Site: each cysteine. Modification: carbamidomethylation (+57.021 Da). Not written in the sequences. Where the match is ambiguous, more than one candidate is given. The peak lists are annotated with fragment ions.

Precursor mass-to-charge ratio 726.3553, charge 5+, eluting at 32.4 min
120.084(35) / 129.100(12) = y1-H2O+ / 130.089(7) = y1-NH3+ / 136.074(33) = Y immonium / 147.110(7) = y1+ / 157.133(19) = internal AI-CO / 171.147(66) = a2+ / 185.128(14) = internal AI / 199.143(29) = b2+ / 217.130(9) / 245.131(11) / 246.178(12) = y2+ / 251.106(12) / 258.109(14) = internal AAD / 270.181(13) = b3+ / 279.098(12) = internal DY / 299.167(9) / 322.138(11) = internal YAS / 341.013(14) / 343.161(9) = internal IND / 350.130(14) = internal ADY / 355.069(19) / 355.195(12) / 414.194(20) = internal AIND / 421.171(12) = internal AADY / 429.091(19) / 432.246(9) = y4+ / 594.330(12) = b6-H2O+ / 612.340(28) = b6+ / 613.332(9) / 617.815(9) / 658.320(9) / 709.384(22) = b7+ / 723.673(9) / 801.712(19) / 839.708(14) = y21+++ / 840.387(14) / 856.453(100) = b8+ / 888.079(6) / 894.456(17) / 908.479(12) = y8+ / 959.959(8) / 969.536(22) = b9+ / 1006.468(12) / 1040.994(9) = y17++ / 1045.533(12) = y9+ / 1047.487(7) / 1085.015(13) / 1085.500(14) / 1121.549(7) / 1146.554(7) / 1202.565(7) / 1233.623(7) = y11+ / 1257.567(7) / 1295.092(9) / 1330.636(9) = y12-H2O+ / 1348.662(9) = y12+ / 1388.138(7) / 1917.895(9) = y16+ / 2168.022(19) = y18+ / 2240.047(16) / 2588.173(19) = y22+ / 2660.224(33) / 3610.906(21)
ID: VVAINDPFIAADYASYMFKYDSTHGQYKGEVK - confident
Modifications: none
Chemical formula: C167H243N39O50S
Explained intensity: 60%
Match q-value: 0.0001
Observed mass: 3626.740 Da

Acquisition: The sample: organism: Schwanniomyces etchellsii; strain: CECT 11406; material: yeast cells. Enzyme used for proteolysis: trypsin. Instrument for these spectra: TripleTOF 6600+.